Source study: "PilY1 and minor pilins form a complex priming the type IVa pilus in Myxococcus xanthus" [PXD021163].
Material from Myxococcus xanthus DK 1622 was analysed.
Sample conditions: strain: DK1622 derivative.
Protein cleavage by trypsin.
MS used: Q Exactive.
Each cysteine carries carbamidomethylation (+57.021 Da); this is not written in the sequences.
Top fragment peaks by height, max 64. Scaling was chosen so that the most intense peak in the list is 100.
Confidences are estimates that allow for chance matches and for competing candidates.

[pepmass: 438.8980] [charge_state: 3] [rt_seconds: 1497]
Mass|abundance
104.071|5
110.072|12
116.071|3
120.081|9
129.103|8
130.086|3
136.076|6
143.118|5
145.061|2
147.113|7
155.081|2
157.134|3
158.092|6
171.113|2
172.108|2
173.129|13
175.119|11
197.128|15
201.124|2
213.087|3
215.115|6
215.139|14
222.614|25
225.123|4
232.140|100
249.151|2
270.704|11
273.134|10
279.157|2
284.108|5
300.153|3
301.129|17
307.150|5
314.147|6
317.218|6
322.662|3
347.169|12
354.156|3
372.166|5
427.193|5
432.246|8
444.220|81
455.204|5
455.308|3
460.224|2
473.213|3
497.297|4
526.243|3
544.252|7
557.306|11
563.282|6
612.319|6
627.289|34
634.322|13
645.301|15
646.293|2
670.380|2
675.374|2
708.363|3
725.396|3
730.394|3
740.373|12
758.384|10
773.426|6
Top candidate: HYATATLLPDGR
How sure: high
Runners-up: nothing close
Formula: C58H91N17O18
Calculated monoisotopic mass: 1313.6728 Da
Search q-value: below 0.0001
Source protein: Kelch motif/HYR domain protein (MXAN_6245, Q1CYZ9)
Order taken from the database: H1-Y2
Fragment annotation:
m/z 175.119: y1
m/z 232.140: y2
m/z 347.169: y3
m/z 444.220: y4
m/z 222.614: y4^2+
m/z 557.306: y5
m/z 279.157: y5^2+
m/z 670.380: y6
m/z 301.129: b2
m/z 372.166: b3
m/z 473.213: b4
m/z 544.252: b5
m/z 645.301: b6
m/z 758.384: b7
m/z 158.092: y1-NH3
m/z 215.115: y2-NH3
m/z 427.193: y4-NH3
m/z 354.156: b3-H2O
m/z 455.204: b4-H2O
m/z 526.243: b5-H2O
m/z 627.289: b6-H2O
m/z 314.147: b6-H2O^2+
m/z 740.373: b7-H2O
m/z 273.134: a2
m/z 197.128: int TL-H2O
m/z 213.087: int PD
m/z 215.139: int TL
m/z 110.072: imm H
m/z 136.076: imm Y